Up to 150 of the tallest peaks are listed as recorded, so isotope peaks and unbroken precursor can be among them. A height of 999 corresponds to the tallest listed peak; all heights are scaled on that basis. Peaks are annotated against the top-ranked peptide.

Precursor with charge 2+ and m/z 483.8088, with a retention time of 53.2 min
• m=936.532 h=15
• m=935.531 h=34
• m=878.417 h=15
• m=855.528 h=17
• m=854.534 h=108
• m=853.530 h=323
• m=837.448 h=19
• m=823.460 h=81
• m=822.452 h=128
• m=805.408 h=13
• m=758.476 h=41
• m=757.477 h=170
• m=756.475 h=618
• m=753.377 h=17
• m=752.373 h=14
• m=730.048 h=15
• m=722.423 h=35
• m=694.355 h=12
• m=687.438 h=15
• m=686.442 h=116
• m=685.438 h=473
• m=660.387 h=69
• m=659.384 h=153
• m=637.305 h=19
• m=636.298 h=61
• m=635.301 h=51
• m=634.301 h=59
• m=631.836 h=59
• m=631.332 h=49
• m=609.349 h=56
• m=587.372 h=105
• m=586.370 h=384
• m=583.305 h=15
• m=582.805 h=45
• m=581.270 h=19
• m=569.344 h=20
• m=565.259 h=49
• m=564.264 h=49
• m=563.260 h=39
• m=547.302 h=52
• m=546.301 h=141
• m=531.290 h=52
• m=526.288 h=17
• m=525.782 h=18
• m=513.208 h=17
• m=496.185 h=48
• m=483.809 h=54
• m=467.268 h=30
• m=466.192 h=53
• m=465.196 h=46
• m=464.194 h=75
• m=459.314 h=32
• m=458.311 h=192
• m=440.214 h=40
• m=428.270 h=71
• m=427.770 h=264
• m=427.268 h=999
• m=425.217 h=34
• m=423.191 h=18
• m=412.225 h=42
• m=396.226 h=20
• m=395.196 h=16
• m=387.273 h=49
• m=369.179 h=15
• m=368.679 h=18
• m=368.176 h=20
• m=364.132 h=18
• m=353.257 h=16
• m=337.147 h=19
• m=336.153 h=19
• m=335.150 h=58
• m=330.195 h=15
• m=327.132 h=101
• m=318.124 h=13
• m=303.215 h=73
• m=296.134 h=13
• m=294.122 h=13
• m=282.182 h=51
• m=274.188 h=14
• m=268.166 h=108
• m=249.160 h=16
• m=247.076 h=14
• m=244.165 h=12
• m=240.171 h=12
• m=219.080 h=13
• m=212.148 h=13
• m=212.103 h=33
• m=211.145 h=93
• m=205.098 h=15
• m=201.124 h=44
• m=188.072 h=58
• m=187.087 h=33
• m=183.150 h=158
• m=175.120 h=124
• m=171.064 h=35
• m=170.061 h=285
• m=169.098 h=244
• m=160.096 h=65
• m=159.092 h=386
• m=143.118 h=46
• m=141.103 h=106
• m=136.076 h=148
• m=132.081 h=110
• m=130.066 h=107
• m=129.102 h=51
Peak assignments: 175.120 -> y1 +R; 274.188 -> y2 +V; 387.273 -> y3 +L; 458.311 -> y4 +A; 586.370 -> y5 +Q; 685.438 -> y6 +V; 756.475 -> y7 +A; 853.530 -> y8 +P; 427.268 -> y8 2+; 211.145 -> b2 +IP; 282.182 -> b3 +A; 569.344 -> y5-NH3; 183.150 -> a2; 483.809 -> prec 2+; 141.103 -> int. PA-CO; 169.098 -> int. PA; 268.166 -> int. PAV; 396.226 -> int. PAVQ; 212.148 -> b2 M+1; 427.770 -> y8 2+ M+1; 428.270 -> y8 2+ M+2; 459.314 -> y4 M+1; 587.372 -> y5 M+1; 686.442 -> y6 M+1; 757.477 -> y7 M+1; 758.476 -> y7 M+2; 854.534 -> y8 M+1
Potential peptides:
  IPAVQALVR - secure
Modified residues: none | Elemental formula: C44H79N13O11 | Calculated monoisotopic mass: 965.6022 Da | Mass error: +0.9 ppm | Explained intensity: 56% | Bonds covered: 8 of 8 | Precursor neutral mass: 965.603 Da
Probably mixed in: WPNDLYLQDRK [z=3] - 303.215 -> y2; 513.208 -> b4; 546.301 -> y4; 659.384 -> y5; 822.452 -> y6; 935.531 -> y7

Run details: Proteolysis was carried out with trypsin. Peptides were fragmented with HCD and the spectra were recorded on Q Exactive.